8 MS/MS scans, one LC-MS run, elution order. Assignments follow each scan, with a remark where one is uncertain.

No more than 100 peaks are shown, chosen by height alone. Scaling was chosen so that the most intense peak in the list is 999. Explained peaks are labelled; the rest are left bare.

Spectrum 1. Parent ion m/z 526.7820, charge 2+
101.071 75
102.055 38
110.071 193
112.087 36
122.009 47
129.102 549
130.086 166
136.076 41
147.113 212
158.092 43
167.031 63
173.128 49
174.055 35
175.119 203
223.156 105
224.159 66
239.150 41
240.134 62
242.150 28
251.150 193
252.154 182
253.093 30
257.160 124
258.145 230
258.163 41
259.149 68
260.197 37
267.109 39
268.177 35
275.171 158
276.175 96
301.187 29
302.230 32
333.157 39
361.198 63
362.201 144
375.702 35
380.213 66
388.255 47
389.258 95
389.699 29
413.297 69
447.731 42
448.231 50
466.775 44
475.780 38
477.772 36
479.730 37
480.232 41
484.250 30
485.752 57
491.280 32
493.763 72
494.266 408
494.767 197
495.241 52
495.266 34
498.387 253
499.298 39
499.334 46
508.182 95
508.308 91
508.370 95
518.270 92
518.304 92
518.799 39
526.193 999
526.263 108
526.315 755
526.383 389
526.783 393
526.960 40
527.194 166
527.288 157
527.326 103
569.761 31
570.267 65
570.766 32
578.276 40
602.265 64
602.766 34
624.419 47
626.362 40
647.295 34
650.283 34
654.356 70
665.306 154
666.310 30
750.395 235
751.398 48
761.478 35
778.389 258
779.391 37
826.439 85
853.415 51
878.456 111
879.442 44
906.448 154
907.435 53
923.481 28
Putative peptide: no peptide assigned

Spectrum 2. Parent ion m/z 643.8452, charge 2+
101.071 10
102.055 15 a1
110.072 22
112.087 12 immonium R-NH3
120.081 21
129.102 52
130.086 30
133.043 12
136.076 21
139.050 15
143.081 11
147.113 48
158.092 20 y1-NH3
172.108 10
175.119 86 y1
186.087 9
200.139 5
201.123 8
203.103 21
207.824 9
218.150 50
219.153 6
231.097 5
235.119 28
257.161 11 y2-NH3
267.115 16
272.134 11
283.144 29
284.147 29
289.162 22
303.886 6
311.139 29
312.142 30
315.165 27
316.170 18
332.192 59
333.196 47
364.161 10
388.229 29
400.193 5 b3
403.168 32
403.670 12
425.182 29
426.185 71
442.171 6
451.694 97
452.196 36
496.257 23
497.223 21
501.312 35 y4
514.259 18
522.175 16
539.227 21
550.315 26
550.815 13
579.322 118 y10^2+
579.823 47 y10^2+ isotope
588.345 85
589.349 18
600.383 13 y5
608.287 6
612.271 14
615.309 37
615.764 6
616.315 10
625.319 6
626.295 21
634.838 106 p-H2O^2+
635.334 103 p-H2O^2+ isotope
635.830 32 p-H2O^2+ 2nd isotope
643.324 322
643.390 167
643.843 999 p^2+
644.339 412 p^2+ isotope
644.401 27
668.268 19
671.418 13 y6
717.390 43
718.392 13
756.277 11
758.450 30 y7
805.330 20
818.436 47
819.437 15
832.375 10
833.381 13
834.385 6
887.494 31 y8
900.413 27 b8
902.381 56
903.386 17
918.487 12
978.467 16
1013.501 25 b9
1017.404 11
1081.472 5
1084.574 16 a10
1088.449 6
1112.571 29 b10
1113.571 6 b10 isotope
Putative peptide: ENRESAVNLVR, 0.99

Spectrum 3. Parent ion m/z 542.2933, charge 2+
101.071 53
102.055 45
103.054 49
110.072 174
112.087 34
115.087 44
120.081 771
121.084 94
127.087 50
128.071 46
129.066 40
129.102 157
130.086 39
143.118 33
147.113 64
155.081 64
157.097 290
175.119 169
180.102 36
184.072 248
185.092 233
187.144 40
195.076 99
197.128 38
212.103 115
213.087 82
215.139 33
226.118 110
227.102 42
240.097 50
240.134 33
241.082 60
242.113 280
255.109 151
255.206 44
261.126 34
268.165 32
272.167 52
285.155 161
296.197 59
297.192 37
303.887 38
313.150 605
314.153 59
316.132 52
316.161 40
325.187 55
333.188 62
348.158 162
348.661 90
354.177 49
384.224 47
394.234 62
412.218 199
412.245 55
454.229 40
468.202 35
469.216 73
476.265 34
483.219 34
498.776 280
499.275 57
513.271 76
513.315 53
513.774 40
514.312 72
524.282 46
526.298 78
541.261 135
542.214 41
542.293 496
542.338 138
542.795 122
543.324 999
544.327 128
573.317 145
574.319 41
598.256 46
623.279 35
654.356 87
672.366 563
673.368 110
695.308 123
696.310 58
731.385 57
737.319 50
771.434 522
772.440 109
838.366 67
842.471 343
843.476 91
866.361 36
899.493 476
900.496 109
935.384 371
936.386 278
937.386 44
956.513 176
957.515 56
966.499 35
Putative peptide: no peptide assigned

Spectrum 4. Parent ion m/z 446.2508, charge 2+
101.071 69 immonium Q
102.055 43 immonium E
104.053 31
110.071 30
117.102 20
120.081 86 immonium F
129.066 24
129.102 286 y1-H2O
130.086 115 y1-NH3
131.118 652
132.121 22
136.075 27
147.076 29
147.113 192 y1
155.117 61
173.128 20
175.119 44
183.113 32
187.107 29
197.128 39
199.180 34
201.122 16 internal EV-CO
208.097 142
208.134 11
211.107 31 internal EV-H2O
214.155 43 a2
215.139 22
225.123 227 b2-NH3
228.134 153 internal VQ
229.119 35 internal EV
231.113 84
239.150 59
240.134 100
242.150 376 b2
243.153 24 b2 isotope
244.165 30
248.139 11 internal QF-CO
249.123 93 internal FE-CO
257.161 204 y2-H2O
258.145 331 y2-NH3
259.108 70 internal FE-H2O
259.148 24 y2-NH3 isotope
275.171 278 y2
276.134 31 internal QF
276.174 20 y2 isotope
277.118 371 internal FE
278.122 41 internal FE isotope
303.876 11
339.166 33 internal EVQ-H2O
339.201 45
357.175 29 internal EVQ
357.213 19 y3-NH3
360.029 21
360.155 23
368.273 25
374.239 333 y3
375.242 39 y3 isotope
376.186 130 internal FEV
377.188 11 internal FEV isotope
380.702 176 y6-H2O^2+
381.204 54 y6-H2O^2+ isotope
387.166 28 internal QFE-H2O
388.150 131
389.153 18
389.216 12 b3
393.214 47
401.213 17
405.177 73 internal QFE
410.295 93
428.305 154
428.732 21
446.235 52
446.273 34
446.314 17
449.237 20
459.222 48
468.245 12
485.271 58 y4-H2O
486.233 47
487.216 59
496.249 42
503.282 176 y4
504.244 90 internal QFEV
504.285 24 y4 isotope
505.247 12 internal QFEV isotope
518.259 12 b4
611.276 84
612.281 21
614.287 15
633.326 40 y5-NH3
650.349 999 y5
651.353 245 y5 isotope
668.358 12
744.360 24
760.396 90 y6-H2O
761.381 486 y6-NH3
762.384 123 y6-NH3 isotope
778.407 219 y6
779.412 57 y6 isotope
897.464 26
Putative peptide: LQFEVQK, 0.95

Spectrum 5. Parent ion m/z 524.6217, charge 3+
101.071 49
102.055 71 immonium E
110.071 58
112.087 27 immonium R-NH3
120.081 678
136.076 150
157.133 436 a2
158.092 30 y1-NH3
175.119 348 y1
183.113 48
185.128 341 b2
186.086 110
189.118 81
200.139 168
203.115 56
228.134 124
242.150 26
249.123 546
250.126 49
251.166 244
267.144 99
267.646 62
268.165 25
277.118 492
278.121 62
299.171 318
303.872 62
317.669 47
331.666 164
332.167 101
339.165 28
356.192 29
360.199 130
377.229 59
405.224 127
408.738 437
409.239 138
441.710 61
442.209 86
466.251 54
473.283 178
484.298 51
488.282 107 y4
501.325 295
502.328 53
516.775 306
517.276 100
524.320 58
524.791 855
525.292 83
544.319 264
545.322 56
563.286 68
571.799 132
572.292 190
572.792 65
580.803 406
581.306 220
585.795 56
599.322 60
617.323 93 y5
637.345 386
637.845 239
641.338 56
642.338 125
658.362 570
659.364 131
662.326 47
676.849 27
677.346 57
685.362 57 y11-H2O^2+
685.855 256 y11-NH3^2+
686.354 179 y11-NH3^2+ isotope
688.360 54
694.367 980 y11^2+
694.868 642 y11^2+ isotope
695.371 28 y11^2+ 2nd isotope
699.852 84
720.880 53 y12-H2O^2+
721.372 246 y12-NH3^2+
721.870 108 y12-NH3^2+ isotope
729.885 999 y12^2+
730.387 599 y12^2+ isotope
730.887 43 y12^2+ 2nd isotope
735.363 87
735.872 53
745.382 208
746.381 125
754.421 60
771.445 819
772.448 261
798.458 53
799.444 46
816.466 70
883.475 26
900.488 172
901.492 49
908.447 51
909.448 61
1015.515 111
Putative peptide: LARELESREAELR, 0.65 or other, 0.35

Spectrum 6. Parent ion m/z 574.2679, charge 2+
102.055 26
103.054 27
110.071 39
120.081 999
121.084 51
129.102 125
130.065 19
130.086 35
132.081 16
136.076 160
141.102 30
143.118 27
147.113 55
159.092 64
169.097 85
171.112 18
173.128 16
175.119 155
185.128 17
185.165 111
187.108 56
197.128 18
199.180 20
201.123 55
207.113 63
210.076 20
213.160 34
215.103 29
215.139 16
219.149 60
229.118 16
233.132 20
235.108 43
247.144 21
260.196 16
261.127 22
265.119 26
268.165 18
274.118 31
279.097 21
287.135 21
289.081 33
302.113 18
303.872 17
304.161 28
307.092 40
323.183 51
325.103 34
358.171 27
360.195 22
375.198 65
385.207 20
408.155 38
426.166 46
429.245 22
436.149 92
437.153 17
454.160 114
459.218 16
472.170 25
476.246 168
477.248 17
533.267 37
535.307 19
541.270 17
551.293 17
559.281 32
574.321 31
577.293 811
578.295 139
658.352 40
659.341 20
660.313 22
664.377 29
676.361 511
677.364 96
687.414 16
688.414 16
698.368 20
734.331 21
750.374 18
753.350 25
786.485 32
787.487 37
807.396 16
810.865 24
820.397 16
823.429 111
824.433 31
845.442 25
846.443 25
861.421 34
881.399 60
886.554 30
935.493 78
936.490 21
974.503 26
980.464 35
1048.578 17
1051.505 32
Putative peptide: no peptide assigned

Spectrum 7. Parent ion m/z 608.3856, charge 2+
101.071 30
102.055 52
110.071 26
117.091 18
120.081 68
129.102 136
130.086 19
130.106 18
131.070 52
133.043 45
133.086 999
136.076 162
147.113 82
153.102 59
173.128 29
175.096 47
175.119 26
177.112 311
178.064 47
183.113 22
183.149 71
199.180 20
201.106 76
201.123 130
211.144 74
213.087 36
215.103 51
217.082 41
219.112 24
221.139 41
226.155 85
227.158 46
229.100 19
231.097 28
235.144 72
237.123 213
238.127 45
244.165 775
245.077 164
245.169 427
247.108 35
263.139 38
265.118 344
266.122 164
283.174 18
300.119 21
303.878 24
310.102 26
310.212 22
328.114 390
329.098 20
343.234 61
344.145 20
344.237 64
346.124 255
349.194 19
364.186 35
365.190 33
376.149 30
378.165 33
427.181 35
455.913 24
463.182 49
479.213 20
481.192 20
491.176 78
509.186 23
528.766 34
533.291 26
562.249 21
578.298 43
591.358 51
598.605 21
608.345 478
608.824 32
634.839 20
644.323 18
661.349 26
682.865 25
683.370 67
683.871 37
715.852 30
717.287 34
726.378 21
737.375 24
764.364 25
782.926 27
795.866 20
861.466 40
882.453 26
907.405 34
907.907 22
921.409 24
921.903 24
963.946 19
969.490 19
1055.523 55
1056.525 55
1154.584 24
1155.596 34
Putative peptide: no confident match

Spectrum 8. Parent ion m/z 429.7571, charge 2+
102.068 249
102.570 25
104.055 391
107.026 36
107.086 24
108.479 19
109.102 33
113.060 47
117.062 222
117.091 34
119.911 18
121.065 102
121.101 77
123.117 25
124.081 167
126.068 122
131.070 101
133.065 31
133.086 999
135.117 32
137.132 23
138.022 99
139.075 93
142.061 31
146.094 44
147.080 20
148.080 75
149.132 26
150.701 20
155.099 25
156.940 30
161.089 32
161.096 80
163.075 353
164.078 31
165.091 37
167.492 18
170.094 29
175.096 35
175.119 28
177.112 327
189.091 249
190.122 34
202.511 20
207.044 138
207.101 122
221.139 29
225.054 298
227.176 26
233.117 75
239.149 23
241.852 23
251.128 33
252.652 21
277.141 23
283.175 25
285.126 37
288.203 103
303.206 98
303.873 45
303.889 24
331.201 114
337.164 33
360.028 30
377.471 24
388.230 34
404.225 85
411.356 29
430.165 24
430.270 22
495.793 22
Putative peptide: no peptide assigned

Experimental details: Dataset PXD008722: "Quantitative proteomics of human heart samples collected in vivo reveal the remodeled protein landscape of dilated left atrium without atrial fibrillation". The sample is from Homo sapiens. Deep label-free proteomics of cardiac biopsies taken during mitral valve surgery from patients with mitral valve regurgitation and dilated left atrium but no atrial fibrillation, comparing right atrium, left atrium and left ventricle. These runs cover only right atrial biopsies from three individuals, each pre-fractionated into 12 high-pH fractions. The sample: material: right atrium biopsy; clinical group: mitral valve regurgitation; fraction: 7. Protease for the digest: trypsin. Recorded with HCD fragmentation (instrument: Q Exactive).